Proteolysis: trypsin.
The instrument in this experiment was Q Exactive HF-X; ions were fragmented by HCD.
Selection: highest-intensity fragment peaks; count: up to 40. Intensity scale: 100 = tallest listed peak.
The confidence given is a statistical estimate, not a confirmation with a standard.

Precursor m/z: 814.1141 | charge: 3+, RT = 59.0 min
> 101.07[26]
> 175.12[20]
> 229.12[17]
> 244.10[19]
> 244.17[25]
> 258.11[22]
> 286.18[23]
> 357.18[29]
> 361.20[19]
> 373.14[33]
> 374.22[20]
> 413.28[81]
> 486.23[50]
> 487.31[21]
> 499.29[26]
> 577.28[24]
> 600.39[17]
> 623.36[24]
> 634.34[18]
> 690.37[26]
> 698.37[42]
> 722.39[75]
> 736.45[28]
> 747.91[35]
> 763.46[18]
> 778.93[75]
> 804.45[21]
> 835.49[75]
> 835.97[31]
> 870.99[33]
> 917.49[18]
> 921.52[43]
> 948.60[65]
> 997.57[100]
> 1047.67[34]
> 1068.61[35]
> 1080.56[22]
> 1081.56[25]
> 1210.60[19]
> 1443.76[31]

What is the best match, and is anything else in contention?
IDQELTAIIGNGFAPHYIIAQR
ID confidence: almost certain, 99%
Lower-ranked matches: -

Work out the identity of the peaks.
175.12	y1 +R
374.22	y3 +AQ
487.31	y4 +I
600.39	y5 +I
763.46	y6 +Y
499.29	y8^2+ +PH
1068.61	y9 +A
722.39	y13^2+
778.93	y14^2+ +I
870.99	y16^2+ +AI
921.52	y17^2+ +T
229.12	b2 +ID
357.18	b3 +Q
486.23	b4 +E
997.57	b9
1443.76	b14
244.10	internal DQ
258.11	internal QE
286.18	internal LTA
373.14	internal DQE
101.07	imm Q

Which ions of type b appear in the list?
b2, b3, b4, b9 and b14.

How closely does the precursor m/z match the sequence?
From the calculated m/z, 814.1043, an error of +12.0 ppm follows.

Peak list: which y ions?
y1, y3, y4, y5, y6, y8, y9, y13, y14, y16 and y17.

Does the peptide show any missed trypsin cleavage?
Missed cleavages: none.